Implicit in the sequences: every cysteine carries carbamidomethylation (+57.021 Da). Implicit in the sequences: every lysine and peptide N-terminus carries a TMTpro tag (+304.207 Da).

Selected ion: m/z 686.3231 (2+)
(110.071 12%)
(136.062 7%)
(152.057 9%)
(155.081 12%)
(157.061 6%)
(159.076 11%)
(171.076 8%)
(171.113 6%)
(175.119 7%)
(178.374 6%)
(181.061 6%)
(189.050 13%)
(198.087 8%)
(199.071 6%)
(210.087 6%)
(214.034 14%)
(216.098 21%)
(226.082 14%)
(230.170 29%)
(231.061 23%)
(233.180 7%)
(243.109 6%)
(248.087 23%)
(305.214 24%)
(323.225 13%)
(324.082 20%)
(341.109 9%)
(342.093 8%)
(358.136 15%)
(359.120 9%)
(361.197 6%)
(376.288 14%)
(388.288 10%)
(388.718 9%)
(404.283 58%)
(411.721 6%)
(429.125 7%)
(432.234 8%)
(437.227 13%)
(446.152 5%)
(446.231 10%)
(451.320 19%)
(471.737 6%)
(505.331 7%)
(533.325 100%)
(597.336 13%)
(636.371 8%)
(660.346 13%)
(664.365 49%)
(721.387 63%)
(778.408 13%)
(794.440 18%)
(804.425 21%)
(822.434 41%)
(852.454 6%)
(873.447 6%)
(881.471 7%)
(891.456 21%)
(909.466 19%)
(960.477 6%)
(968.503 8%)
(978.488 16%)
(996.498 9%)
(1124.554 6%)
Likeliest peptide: VEMGTSSQND [confident, 99%]
Molecular formula: C48[13C]7H91N13[15N]2O23S
Error: +0.6 ppm
Explained intensity: 62%
Cleavages seen: 8 of 9
Protein: Translocon-associated protein subunit alpha (Ssr1, Q9CY50)
Location: 241-250
Protein's organism: Mus musculus
Specificity: one end was not made by the enzyme
Order not shown by the fragments: N9-D10
Fragment ions: b2 at 533.33, b4 at 721.39, b1 at 404.28, b3 at 664.37, b5 at 822.43, tag ion at 305.21, y2 at 248.09, y2-NH3 at 231.06, SQ internal at 216.10, b6-H2O at 891.46, b5-H2O at 804.43, b6 at 909.47, a5 at 794.44, b7-H2O at 978.49, y3-H2O at 358.14, a1 at 376.29, GT internal at 159.08, b7 at 996.50, y3-NH3 at 359.12, a3 at 636.37, a7 at 968.50, SQ-H2O internal at 198.09, a2 at 505.33, a6 at 881.47, QN internal at 243.11, b8 at 1124.55, y4-NH3 at 446.15

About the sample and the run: This one is from Mus musculus. Experimental condition: material: pancreas tissue; extract: phosphopeptide enrichment (Fe-NTA). The enzyme used for digestion was trypsin. Which instrument and fragmentation? Orbitrap Fusion Lumos and HCD.